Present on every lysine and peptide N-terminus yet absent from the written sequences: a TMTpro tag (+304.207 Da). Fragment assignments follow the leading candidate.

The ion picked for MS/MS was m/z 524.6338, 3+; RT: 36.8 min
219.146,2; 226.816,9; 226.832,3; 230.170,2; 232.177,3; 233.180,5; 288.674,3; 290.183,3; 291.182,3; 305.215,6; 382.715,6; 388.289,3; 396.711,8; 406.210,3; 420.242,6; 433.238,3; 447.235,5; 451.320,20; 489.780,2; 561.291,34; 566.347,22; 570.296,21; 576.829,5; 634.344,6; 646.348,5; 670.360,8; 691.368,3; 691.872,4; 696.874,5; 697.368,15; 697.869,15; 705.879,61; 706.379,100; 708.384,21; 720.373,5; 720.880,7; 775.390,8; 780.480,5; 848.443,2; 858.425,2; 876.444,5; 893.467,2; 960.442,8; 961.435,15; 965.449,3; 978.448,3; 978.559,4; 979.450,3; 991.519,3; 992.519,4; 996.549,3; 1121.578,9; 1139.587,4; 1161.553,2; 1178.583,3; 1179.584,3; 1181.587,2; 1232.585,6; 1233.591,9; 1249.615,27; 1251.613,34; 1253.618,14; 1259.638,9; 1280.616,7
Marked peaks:
451.320,y1 +K
566.347,y2 +D
780.480,y4 +TI
996.549,y6 +SE
576.829,y7++ +R
420.242,b1 +D
288.674,b2++ +R
396.711,b4++ +SE
893.467,b5 +T
447.235,b5++
1121.578,b7 +ID
561.291,b7++
489.780,y6-H2O++
646.348,b3-NH3
775.390,b4-NH3
876.444,b5-NH3
305.215,tag ion
Match: DRSETIDK, 99%
Modified residues: only the fixed ones
Elemental formula: C54[13C]14H116N14[15N]4O23
Mass error: -1.0 ppm
Explained intensity: 23%
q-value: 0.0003
Neutral mass: 1570.880 Da
Order not shown by the fragments: S3-E4

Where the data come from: Protease used: trypsin. For these measurements the instrument was Orbitrap Fusion Lumos.